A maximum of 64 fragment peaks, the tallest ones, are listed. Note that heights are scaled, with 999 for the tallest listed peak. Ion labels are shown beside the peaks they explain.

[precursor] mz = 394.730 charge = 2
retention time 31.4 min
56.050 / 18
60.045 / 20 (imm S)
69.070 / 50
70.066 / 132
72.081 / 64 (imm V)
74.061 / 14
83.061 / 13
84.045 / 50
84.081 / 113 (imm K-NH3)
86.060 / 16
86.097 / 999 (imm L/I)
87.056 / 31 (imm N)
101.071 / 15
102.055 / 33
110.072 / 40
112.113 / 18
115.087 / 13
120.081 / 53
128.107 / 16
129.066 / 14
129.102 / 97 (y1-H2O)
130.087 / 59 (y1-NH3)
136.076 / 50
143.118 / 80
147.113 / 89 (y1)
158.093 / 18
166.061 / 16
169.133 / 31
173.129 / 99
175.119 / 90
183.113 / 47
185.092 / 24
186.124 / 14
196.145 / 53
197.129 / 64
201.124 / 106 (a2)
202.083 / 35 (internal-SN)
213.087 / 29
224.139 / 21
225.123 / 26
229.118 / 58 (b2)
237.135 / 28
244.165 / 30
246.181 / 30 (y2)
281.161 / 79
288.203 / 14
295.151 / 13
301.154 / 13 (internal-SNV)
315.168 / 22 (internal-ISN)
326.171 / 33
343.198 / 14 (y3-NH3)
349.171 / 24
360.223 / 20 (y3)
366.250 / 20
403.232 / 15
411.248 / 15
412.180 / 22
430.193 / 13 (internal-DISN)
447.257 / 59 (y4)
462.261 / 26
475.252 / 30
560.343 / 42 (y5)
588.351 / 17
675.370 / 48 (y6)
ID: IDISNVK - fairly high
PTMs: none; Monoisotopic mass: 787.4440 Da; Intensity explained: 56%; Bonds covered: 6 of 6

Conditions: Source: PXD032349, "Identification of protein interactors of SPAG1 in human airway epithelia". The biological material was derived from Homo sapiens. Digestion of the proteins employed trypsin. Instrument: Q Exactive HF, HCD.